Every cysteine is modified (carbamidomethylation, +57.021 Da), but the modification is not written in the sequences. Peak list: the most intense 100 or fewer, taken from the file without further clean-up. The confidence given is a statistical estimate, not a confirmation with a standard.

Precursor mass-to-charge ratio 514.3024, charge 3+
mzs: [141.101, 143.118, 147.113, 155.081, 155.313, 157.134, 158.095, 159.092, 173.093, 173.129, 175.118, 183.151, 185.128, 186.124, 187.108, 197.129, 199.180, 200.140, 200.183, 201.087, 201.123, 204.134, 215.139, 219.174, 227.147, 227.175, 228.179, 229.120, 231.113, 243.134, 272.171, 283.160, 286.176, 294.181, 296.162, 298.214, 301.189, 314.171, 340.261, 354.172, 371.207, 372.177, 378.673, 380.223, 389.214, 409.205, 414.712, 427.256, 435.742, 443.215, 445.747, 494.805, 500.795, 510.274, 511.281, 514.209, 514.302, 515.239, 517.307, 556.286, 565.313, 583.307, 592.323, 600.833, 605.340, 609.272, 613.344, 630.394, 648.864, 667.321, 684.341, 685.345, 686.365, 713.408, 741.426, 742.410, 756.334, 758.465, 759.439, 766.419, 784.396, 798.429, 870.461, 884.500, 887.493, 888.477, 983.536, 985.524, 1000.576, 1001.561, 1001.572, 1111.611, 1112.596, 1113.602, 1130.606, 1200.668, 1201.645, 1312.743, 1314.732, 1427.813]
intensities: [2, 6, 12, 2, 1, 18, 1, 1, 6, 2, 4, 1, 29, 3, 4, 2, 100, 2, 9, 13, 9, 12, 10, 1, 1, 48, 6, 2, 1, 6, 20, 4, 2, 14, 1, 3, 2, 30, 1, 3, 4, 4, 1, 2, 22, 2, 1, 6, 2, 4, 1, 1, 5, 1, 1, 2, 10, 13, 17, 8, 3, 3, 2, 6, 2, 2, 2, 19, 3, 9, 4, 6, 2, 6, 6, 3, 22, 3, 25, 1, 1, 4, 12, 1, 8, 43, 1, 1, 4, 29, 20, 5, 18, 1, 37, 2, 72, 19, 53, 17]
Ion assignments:
147.113: y1 +K
204.134: y2 +G
389.214: y4 +GQ
517.307: y5 +K
630.394: y6 +L
759.439: y7 +Q(+0.98)
380.223: y7²⁺
888.477: y8 +E
1001.561: y9 +L
1130.606: y10 +E
1201.645: y11 +A
1314.732: y12 +L
1427.813: y13 +L
227.175: b2 +IL
340.261: b3 +L
186.124: y2-H2O
187.108: y2-NH3
371.207: y4-H2O
742.410: y7-NH3
870.461: y8-H2O
435.742: y8-H2O²⁺
1112.596: y10-H2O
592.323: y11-H2O²⁺
648.864: y12-H2O²⁺
199.180: a2
514.302: precursor³⁺
157.134: internal-LA-CO
173.093: internal-AE-CO
185.128: internal-LA
201.087: internal-AE
215.139: internal-EL-CO
243.134: internal-EL
296.162: internal-LAE-H2O
298.214: internal-LLA
314.171: internal-LAE
372.177: internal-ELE
427.256: internal-LLAE
443.215: internal-AELE
200.183: a2+i
228.179: b2+i
1113.602: y10-H2O+i
Possible sequences: {"ILLAELEQ(+0.98)LKGQGK": "99%"}
Mods: deamidation on Q8; Theoretical neutral mass: 1539.8872 Da; Precursor error: -1.2 ppm; Matched intensity: 73%; Protein match: Vimentin (VIM, P08670); Protein's organism: Homo sapiens; Residues the ladder does not order: G11-Q12

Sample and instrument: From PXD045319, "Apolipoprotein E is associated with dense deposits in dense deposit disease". Origin (species): Homo sapiens. Conditions of this sample: material: laser-microdissected glomeruli (FFPE kidney biopsy); clinical group: C3 glomerulonephritis. Proteolysis: trypsin.